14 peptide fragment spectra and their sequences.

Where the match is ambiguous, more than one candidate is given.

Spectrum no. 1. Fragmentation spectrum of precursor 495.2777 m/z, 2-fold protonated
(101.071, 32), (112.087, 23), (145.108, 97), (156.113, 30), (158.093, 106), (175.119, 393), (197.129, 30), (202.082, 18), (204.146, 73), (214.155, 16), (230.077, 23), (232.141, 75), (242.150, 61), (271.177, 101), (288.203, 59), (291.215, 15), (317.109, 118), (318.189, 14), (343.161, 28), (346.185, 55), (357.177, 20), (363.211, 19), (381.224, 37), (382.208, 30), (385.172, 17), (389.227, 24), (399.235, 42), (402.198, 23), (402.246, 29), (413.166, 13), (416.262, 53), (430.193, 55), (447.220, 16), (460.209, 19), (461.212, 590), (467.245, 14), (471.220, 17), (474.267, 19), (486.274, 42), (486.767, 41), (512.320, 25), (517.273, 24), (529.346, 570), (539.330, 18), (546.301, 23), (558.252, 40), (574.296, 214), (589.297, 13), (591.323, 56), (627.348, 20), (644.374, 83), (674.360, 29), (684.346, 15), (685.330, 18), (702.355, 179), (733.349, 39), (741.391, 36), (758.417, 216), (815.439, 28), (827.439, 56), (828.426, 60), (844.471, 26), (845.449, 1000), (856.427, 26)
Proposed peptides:
- (+144.10)-SNDLQIR 99%
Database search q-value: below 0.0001
Annotation:
101.07,immonium Q
112.09,immonium R-NH3
145.11,cleaved tag
158.09,y1-NH3
175.12,y1
202.08,int(ND-CO)
204.15,a1
214.16,int(LQ-CO)
230.08,int(ND)
232.14,b1
242.15,int(LQ)
271.18,y2-NH3
288.20,y2
318.19,a2
343.16,int(NDL)
346.19,b2
357.18,int(DLQ)
399.24,y3-NH3
416.26,y3
461.21,b3
471.22,int(NDLQ)
486.27,precursor-H2O^2+
486.77,precursor-NH3^2+
512.32,y4-NH3
529.35,y4
546.30,a4
574.30,b4
627.35,y5-NH3
644.37,y5
674.36,a5
684.35,b5-H2O
685.33,b5-NH3
702.36,b5
741.39,y6-NH3
758.42,y6
815.44,b6

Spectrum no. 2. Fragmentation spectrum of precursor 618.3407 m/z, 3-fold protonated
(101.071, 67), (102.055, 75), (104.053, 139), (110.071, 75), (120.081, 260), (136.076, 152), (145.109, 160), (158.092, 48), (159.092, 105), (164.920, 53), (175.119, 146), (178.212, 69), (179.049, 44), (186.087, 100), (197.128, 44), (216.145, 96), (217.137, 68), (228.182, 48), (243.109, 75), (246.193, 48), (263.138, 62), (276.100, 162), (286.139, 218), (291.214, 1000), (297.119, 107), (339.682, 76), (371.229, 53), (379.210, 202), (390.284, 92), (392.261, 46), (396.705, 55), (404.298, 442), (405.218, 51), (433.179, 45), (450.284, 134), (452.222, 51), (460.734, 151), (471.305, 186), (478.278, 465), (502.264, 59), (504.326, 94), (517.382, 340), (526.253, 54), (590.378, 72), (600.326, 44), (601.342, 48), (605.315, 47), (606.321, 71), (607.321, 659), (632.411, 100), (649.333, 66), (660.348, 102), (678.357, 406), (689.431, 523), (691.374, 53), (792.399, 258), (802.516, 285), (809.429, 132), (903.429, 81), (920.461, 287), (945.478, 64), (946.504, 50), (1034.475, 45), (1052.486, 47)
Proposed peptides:
- (+144.10)-AYVEANQMLGDLIK(+144.10) 99%
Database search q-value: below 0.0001
Annotation:
101.07,immonium Q
102.06,immonium E
104.05,immonium M
136.08,immonium Y
145.11,cleaved tag
158.09,int(AN-CO)
186.09,int(AN)
216.15,b1
243.11,int(NQ)
263.14,int(YV)
286.14,int(LGD)
291.21,y1
379.21,b2
404.30,y2
450.28,a3
478.28,b3
517.38,y3
607.32,b4
632.41,y4
660.35,b5-H2O
678.36,b5
689.43,y5
792.40,b6
802.52,y6
903.43,b7-NH3
920.46,b7
1034.48,b8-NH3

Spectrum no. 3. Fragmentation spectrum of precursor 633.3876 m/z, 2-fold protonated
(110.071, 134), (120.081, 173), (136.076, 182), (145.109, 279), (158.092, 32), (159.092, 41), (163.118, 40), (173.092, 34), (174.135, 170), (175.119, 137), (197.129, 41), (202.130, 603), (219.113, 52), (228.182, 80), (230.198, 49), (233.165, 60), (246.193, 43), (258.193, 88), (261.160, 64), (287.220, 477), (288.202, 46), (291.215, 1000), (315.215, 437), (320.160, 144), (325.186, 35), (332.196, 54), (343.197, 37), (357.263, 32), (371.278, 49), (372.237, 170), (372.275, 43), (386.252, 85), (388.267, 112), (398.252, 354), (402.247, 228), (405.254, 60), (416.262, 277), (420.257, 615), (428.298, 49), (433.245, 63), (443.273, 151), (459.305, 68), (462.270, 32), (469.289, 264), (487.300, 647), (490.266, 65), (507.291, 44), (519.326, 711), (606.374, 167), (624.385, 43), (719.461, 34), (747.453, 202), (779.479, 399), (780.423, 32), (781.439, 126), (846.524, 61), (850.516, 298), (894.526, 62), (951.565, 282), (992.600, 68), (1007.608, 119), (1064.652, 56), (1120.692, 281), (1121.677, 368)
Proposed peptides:
- (+144.10)-GITAFIVEK(+144.10) 99%
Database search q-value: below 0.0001
Annotation:
120.08,immonium F
145.11,cleaved tag
173.09,int(TA)
174.14,a1
202.13,b1
219.11,int(AF)
233.17,int(FI-CO)
261.16,int(FI)
287.22,a2
291.22,y1
315.22,b2
320.16,int(TAF)
332.20,int(AFI)
388.27,a3
398.25,b3-H2O
402.25,y2-H2O
416.26,b3
420.26,y2
433.25,int(ITAF)
459.31,a4
469.29,b4-H2O
487.30,b4
519.33,y3
624.39,precursor-H2O^2+
719.46,a6
747.45,b6
779.48,y5
846.52,b7
850.52,y6
951.57,y7
1064.65,y8

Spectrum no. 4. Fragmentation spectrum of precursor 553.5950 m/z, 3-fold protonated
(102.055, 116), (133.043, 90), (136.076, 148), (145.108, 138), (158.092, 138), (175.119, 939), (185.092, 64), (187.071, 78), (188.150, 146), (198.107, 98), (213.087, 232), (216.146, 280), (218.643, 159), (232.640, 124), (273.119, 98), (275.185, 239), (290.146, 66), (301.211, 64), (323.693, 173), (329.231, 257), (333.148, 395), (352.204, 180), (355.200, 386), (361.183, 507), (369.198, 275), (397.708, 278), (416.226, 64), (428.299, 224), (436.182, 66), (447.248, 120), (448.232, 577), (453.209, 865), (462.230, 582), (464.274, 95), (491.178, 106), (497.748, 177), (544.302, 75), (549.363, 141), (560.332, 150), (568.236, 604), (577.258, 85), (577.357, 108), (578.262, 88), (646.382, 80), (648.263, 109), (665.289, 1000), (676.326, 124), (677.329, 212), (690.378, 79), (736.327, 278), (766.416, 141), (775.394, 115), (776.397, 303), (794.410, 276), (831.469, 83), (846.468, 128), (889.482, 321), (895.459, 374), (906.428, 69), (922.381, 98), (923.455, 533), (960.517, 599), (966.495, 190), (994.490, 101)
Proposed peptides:
- (+144.10)-RYIC(+57.02)GEAPDYDR 99%
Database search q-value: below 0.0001
Annotation:
102.06,immonium E
133.04,immonium C(cam)
136.08,immonium Y
145.11,cleaved tag
158.09,y1-NH3
175.12,y1
185.09,int(PD-CO)
187.07,int(GE)
213.09,int(PD)
232.64,b2^2+
273.12,y2-NH3
290.15,y2
301.21,b1
333.15,y5^2+
369.20,b4^2+
397.71,b5^2+
436.18,y3-NH3
447.25,b2-NH3
453.21,y3
462.23,b6^2+
464.27,b2
491.18,int(PDYD)
497.75,b7^2+
549.36,a3
560.33,b3-NH3
568.24,y4
577.36,b3
648.26,y5-NH3
665.29,y5
736.33,y6
766.42,a5
776.40,b5-H2O
794.41,b5
895.46,a6
906.43,b6-NH3
923.46,b6
966.50,a7
994.49,b7

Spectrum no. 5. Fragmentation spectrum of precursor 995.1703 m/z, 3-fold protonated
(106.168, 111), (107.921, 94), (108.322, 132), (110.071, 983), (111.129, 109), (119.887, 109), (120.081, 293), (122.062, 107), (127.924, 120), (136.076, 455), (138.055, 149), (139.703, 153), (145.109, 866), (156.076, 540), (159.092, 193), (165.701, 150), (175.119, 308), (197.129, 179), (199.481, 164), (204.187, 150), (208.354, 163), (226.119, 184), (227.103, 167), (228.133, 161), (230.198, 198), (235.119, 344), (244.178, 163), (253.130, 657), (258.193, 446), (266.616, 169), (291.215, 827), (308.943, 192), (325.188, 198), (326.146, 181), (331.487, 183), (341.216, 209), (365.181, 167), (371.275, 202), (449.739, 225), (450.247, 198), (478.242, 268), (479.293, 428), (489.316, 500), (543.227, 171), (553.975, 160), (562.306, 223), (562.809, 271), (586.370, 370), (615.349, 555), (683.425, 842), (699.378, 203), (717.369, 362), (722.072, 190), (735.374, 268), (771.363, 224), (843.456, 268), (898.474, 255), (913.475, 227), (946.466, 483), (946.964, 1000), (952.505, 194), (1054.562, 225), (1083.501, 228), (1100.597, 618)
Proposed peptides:
- (+144.10)-ILEDLDSLGVLVC(+57.02)YMHNHNHSTK(+144.10) 90%
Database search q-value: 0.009
Annotation:
110.07,immonium H
136.08,immonium Y
145.11,cleaved tag
230.20,a1
258.19,b1
291.22,y1
326.15,int(HST)
371.28,b2
479.29,y3
615.35,b4
843.46,b6
1100.60,b9

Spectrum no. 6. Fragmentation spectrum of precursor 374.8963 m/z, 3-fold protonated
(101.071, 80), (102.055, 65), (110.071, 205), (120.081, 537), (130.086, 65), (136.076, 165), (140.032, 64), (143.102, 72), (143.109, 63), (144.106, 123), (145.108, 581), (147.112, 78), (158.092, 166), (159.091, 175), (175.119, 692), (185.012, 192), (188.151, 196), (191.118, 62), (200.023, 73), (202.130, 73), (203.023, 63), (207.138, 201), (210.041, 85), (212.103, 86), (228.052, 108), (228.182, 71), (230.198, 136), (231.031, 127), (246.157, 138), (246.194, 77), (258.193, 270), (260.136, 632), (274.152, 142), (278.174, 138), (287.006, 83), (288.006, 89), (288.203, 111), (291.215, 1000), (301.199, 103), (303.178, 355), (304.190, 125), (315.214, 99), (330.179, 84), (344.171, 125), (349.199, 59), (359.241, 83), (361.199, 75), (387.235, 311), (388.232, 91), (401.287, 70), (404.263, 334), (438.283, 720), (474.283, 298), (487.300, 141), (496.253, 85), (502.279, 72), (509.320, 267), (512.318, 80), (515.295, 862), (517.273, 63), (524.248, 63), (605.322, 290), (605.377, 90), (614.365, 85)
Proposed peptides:
- (+144.10)-LEQVAFK(+144.10) 98%
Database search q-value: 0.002
Annotation:
101.07,immonium Q
102.06,immonium E
120.08,immonium F
145.11,cleaved tag
230.20,a1
258.19,b1
291.22,y1
359.24,a2
387.24,b2
438.28,y2
487.30,a3
509.32,y3
515.30,b3
614.37,b4

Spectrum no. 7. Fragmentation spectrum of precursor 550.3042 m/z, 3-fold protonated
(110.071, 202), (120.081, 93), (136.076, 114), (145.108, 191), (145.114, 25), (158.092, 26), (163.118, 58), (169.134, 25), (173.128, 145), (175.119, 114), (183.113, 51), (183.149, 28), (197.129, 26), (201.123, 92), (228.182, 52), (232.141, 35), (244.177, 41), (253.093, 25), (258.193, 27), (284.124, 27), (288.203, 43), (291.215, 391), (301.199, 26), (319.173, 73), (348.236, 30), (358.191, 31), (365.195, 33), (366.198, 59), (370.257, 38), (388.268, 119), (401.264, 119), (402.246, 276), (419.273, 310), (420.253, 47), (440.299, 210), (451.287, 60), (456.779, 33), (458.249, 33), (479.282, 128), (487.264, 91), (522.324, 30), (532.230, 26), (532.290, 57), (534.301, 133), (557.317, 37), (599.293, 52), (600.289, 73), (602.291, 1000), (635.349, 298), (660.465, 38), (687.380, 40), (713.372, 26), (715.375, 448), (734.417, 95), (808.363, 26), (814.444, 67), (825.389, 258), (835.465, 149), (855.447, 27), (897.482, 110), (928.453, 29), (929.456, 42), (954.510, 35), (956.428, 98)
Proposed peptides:
- (+144.10)-SSPADLVTVTDQK(+144.10) 99%
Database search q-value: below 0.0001
Annotation:
145.11,cleaved tag
173.13,int(VT-CO)
183.11,int(VT-H2O)
201.12,int(VT)
232.14,b1
284.12,int(PAD)
291.22,y1
319.17,b2
401.26,y2-H2O
402.25,y2-NH3
419.27,y2
487.26,b4
534.30,y3
602.29,b5
635.35,y4
687.38,a6
715.38,b6
734.42,y5
814.44,b7
835.47,y6
897.48,b8-H2O

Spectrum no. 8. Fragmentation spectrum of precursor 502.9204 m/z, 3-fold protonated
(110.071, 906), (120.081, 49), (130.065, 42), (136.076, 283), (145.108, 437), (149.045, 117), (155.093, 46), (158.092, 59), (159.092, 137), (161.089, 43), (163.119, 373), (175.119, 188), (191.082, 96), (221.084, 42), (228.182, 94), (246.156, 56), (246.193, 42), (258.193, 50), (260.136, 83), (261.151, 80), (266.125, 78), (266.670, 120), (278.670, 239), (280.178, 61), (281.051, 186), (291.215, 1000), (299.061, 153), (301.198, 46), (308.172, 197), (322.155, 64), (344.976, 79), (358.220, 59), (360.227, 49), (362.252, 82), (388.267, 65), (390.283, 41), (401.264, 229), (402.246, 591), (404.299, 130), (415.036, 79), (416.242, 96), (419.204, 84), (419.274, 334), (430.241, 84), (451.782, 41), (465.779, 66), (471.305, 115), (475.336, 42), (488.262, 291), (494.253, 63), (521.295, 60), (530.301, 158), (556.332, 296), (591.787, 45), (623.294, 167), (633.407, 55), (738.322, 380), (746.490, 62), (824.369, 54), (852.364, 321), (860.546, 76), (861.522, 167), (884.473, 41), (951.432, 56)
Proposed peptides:
- (+144.10)-YWEDNVHQK(+144.10) 90%
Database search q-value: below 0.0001
Annotation:
110.07,immonium H
136.08,immonium Y
145.11,cleaved tag
159.09,immonium W
266.13,int(HQ)
278.67,y3^2+
280.18,a1
291.22,y1
308.17,b1
401.26,y2-H2O
402.25,y2-NH3
419.27,y2
494.25,b2
556.33,y3
591.79,y8-NH3^2+
623.29,b3
738.32,b4
824.37,a5
852.36,b5
884.47,y6
951.43,b6

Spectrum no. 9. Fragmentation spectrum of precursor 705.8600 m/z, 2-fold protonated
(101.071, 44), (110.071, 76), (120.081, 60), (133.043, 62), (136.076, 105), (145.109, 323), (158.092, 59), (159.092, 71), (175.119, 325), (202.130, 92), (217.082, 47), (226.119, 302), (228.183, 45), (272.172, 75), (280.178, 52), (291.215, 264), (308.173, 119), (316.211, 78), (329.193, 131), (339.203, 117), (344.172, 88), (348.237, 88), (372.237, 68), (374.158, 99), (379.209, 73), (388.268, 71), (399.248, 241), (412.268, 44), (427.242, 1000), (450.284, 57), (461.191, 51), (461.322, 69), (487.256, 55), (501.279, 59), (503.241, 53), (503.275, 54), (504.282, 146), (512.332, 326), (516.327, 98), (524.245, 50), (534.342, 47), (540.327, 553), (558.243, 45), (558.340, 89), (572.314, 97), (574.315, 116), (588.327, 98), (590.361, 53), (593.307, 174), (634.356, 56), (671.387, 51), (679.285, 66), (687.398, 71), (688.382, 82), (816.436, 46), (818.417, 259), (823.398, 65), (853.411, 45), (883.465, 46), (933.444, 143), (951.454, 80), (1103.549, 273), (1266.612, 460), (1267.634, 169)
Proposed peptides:
- (+144.10)-YGLDTEQVWR 99%
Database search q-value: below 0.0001
Annotation:
101.07,immonium Q
136.08,immonium Y
145.11,cleaved tag
158.09,y1-NH3
159.09,immonium W
175.12,y1
280.18,a1
308.17,b1
344.17,y2-NH3
450.28,a3
588.33,y4
593.31,b4
818.42,y6
823.40,b6
933.44,y7
951.45,b7
1103.55,y9

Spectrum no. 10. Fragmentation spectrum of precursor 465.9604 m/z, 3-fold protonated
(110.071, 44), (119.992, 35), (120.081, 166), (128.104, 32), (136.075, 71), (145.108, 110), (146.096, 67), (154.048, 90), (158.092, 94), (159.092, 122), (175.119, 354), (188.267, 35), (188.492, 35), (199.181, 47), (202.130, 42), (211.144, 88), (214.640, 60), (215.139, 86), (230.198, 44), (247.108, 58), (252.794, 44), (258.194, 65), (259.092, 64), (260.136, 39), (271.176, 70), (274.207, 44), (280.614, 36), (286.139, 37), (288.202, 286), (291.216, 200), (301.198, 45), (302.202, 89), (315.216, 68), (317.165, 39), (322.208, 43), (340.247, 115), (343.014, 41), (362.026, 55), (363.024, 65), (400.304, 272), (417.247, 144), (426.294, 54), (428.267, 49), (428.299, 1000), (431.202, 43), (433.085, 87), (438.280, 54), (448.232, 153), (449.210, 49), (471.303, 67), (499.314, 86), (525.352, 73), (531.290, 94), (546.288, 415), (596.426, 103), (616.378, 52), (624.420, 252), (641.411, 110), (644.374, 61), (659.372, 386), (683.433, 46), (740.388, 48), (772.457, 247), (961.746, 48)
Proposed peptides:
- (+144.10)-LGLPVLLEELR 99%
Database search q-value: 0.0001
Annotation:
145.11,cleaved tag
158.09,y1-NH3
175.12,y1
211.14,int(LP)
230.20,a1
258.19,b1
259.09,int(EE)
271.18,y2-NH3
288.20,y2
315.22,b2
400.30,a3
417.25,y3
428.30,b3
525.35,b4
546.29,y4
596.43,a5
624.42,b5
659.37,y5
772.46,y6

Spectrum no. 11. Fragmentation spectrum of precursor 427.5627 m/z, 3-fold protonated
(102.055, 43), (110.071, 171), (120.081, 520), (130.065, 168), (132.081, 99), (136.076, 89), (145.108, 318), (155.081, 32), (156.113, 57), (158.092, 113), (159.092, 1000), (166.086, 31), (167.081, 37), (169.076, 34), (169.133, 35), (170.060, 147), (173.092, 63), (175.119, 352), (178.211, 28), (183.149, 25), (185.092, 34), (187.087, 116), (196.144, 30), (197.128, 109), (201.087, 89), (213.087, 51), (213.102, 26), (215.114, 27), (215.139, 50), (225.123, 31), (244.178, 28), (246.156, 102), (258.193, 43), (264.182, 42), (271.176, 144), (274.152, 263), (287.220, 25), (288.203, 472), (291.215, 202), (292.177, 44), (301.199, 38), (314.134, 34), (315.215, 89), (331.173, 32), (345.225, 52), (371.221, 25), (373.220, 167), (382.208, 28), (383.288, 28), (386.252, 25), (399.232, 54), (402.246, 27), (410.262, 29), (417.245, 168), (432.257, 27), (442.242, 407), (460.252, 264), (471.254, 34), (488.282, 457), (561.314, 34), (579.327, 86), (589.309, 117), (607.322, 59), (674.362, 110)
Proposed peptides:
- (+144.10)-EVSFWAELR 99%
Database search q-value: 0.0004
Annotation:
102.06,immonium E
120.08,immonium F
145.11,cleaved tag
158.09,y1-NH3
159.09,immonium W
173.09,int(AE-CO)
175.12,y1
201.09,int(AE)
246.16,a1
271.18,y2-NH3
274.15,b1
288.20,y2
345.23,a2
373.22,b2
399.23,y3-H2O
417.25,y3
432.26,a3
442.24,b3-H2O
460.25,b3
471.25,y4-NH3
488.28,y4
579.33,a4
589.31,b4-H2O
607.32,b4
674.36,y5

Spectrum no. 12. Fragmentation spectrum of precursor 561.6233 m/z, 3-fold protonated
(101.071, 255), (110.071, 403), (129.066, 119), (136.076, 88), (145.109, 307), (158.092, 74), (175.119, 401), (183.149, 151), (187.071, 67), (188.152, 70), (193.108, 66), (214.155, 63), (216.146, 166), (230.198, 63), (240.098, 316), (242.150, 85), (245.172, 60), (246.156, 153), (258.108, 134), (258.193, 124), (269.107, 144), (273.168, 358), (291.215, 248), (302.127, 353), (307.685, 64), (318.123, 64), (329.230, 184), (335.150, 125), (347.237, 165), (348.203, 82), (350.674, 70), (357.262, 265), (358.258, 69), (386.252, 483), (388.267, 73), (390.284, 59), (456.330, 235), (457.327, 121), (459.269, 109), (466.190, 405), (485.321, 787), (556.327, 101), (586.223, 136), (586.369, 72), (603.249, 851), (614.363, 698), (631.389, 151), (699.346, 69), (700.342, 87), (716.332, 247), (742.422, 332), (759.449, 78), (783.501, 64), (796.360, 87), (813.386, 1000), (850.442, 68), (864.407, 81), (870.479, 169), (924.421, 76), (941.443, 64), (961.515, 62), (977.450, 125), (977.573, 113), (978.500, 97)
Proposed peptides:
- (+144.10)-QLVEQQPIHMC(+57.02)R 99%
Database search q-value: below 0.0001
Annotation:
101.07,immonium Q
110.07,immonium H
145.11,cleaved tag
158.09,y1-NH3
175.12,y1
240.10,int(EQ-H2O)
245.17,a1
258.11,int(EQ)
269.11,int(HM)
273.17,b1
302.13,y4^2+
318.12,y2-NH3
335.15,y2
348.20,int(PIH)
358.26,a2
386.25,b2
457.33,a3
466.19,y3
485.32,b3
586.22,y4-NH3
586.37,a4
603.25,y4
614.36,b4
716.33,y5
742.42,b5
796.36,y6-NH3
813.39,y6
870.48,b6
924.42,y7-NH3
941.44,y7

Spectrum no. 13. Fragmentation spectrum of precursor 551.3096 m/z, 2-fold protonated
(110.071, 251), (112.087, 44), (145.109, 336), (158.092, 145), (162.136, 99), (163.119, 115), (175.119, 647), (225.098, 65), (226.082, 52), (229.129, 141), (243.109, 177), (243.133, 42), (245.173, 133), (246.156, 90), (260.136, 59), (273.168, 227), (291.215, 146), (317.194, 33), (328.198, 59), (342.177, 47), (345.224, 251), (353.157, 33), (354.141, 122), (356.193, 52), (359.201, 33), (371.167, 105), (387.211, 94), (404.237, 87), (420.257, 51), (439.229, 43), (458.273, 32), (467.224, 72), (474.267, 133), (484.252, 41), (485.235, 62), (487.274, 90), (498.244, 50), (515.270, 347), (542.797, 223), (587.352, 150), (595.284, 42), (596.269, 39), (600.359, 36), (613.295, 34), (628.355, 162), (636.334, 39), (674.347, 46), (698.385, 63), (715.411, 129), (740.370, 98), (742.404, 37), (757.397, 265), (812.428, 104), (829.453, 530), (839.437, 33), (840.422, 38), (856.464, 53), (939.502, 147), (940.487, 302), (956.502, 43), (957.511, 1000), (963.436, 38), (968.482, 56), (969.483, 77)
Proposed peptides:
- (+144.10)-QNQIEVAR 99%
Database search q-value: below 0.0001
Annotation:
112.09,immonium R-NH3
145.11,cleaved tag
158.09,y1-NH3
175.12,y1
229.13,y2-NH3
243.11,int(NQ)
243.13,int(IE)
245.17,a1
246.16,y2
273.17,b1
328.20,y3-NH3
345.22,y3
356.19,int(NQI)
387.21,b2
474.27,y4
485.24,int(NQIE)
487.27,a3
498.24,b3-NH3
515.27,b3
542.80,precursor-NH3^2+
587.35,y5
600.36,a4
628.36,b4
698.39,y6-NH3
715.41,y6
740.37,b5-NH3
757.40,b5
812.43,y7-NH3
829.45,y7
839.44,b6-NH3
856.46,b6

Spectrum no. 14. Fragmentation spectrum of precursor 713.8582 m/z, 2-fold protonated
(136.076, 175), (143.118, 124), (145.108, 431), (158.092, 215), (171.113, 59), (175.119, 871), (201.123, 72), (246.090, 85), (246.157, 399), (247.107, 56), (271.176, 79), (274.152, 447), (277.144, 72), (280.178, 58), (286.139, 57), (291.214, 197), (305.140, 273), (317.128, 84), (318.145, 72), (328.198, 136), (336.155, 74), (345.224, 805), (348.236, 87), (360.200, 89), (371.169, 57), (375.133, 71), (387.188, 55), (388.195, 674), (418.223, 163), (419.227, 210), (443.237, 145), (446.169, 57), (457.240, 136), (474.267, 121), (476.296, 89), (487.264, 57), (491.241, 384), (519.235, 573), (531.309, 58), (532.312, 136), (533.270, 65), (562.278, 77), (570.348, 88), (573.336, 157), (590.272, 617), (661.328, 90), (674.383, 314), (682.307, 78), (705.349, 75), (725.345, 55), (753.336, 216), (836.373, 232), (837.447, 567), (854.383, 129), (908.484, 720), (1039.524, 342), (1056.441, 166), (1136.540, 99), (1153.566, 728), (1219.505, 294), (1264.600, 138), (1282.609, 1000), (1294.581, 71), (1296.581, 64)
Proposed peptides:
- (+144.10)-ENMAYTVEGIR 99%
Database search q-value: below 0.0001
Annotation:
136.08,immonium Y
143.12,int(GI-CO)
145.11,cleaved tag
158.09,y1-NH3
171.11,int(GI)
175.12,y1
201.12,int(TV)
246.09,int(NM)
246.16,a1
271.18,y2-NH3
274.15,b1
286.14,int(VEG)
317.13,int(NMA)
318.15,int(AYT-H2O)
328.20,y3-NH3
336.16,int(AYT)
345.22,y3
360.20,a2
371.17,b2-NH3
387.19,int(TVEG)
388.20,b2
419.23,y7^2+
457.24,y4-NH3
474.27,y4
491.24,a3
519.24,b3
562.28,a4
573.34,y5
590.27,b4
674.38,y6
705.35,precursor-NH3^2+
725.35,a5
753.34,b5
836.37,b6-H2O
837.45,y7
854.38,b6
908.48,y8
1039.52,y9
1136.54,y10-NH3
1153.57,y10

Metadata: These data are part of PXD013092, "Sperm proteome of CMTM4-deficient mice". This one is from Mus musculus. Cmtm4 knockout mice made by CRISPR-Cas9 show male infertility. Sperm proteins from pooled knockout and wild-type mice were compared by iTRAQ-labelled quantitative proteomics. The digestion used trypsin. Analysis was carried out on Q Exactive.